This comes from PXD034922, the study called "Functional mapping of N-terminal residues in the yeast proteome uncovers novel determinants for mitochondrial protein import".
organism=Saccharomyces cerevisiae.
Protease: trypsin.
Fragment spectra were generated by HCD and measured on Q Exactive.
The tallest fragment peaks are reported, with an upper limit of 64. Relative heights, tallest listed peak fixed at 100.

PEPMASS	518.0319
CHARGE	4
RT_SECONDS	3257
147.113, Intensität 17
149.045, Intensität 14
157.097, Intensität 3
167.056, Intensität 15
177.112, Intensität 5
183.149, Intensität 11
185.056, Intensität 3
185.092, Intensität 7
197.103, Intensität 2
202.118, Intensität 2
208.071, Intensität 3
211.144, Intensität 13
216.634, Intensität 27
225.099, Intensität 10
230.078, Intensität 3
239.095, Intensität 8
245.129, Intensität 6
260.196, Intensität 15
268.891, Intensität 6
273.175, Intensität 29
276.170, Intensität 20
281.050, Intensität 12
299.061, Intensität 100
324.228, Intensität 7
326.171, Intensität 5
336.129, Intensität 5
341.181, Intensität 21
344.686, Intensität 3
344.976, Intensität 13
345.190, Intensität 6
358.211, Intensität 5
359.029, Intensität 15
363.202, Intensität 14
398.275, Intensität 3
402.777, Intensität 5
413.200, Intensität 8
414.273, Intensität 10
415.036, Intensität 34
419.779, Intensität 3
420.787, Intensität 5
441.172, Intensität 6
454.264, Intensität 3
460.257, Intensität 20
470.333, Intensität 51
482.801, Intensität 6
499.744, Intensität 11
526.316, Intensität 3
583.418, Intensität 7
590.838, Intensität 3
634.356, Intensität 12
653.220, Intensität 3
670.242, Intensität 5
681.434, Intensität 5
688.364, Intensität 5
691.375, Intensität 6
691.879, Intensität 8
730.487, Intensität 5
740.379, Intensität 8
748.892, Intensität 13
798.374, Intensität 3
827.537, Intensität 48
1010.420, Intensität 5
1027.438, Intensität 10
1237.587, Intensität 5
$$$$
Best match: FKSPIDNSESHPFIPLLK - 0.99
Mods: none
Theoretical neutral mass: 2068.0993 Da
Precursor mass error: -0.4 ppm
Explained intensity: 43%
Bonds covered: 15 of 17
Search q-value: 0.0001
Protein: Exosome complex exonuclease RRP6 (RRP6, Q12149)
Organism: Saccharomyces cerevisiae
Measured neutral mass: 2068.098 Da
Peak identities: 470.333: y(4), 827.537: y(7), 276.170: b(2), 460.257: b(4), 147.113: y(1), 260.196: y(2), 363.202: b(3), 748.892: y(13) 2+, 634.356: y(11) 2+, 414.273: y(7) 2+, 740.379: y(13)-NH3 2+, 691.879: y(12) 2+ isotope, 413.200: int. SPID, 583.418: y(5), 324.228: int. IPL, 691.375: y(12) 2+, 345.190: b(3)-H2O, 441.172: int. SESH, 482.801: y(8) 2+, 681.434: int. PFIPLL, 688.364: b(6), 326.171: int. PID, 358.211: int. PFI, 730.487: y(6), 590.838: y(10) 2+, 526.316: y(9) 2+, 344.686: b(6) 2+